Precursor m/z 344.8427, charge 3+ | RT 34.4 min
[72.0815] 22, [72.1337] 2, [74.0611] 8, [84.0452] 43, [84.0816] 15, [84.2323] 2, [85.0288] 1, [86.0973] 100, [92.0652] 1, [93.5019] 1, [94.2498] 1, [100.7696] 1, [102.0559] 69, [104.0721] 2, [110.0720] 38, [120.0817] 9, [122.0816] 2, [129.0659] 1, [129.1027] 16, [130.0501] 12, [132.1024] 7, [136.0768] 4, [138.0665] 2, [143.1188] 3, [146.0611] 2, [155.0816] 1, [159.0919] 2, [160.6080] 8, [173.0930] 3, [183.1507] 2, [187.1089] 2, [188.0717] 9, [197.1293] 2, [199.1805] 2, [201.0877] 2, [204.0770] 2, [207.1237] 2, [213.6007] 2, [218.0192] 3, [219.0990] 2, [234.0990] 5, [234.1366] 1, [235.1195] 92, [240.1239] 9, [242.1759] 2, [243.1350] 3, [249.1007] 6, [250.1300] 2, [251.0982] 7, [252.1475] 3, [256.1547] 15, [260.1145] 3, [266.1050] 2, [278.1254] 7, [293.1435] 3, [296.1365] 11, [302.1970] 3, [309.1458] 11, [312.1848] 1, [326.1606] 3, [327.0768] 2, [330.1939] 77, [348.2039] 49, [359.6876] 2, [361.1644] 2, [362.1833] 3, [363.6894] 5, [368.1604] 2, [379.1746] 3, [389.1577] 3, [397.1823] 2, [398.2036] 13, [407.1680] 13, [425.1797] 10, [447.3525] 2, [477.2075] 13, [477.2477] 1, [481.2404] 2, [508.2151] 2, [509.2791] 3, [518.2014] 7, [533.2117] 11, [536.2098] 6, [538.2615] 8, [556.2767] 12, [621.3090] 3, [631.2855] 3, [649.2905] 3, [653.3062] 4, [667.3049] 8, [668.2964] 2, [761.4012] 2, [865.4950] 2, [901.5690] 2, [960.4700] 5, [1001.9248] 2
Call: HPLEGTHEL - very strong, 99%
PTMs: none | Formula: C45H69N13O15 | Error: +2.6 ppm | Intensity explained: 64% | Backbone bonds with an ion: 6 of 8 | Protein match: Zinc finger CCCH domain-containing protein 7A (ZC3H7A, Q8IWR0) | Species: Homo sapiens | Observed mass: 1031.506 Da | Residues the ladder does not order: H1-P2, H7-E8
Fragment annotation:
- 74.06: imm T
- 84.05: imm E-H2O
- 86.10: imm L/I
- 102.06: imm E
- 110.07: imm H
- 132.10: y_1
- 207.12: a_2
- 235.12: b_2
- 243.14: y_2-H2O
- 250.13: y_4++
- 278.13: internal GTH-H2O
- 296.14: internal GTH
- 330.19: b_3-H2O
- 348.20: b_3
- 368.16: internal THE
- 398.20: y_3
- 425.18: internal EGTH
- 477.25: b_4
- 481.24: y_4-H2O
- 538.26: y_5-H2O
- 556.28: y_5
- 667.30: y_6-H2O

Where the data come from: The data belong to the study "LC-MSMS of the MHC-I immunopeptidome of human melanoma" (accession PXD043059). Sample species: Homo sapiens. Experimental condition: extract: MHC class I immunoprecipitated peptides. These are peptides measured without any protease digest. Instrument of acquisition: orbitrap.